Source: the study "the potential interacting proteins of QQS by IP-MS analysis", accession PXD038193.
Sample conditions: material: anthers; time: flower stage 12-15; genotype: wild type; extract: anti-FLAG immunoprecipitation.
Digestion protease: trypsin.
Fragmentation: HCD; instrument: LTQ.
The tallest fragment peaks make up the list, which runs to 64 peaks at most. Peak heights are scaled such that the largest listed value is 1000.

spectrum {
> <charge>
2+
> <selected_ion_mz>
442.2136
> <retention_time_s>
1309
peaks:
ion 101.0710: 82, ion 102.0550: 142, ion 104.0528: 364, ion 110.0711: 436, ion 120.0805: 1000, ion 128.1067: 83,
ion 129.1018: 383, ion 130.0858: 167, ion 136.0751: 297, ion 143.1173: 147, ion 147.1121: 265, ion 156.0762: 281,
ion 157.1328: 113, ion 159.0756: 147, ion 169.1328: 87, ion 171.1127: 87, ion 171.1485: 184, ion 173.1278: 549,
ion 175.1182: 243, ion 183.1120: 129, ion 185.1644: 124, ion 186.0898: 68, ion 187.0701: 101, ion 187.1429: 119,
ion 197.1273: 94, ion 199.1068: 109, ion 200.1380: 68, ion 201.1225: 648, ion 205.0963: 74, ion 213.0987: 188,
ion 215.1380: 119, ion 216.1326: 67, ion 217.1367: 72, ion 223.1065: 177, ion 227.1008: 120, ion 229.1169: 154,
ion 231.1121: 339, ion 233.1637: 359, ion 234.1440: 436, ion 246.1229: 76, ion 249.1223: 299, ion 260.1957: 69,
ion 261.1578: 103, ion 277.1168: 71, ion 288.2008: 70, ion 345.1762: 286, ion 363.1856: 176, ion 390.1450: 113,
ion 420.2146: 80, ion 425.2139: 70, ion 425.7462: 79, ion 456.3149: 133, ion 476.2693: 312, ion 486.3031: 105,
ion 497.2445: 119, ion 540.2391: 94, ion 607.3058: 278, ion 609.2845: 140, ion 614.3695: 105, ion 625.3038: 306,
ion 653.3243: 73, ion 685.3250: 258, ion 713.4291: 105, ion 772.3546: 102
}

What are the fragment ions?
102.0550: a1, 104.0528: immonium M, 120.0805: immonium F, 129.1018: y1-18, 130.0858: y1-17, 147.1121: y1, 216.1326: y2-18, 234.1440: y2, 249.1223: a2, 277.1168: b2, 345.1762: y3-18, 363.1856: y3, 390.1450: b3-18, 476.2693: y4, 607.3058: y5

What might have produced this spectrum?
EFMLESK
Reliability: 0.99

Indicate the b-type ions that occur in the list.
b2.

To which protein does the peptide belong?
Myrosinase-binding protein 2 (MBP2, Q9M5W9), residues 120 to 126 (not unique: other genes encoding it, 5).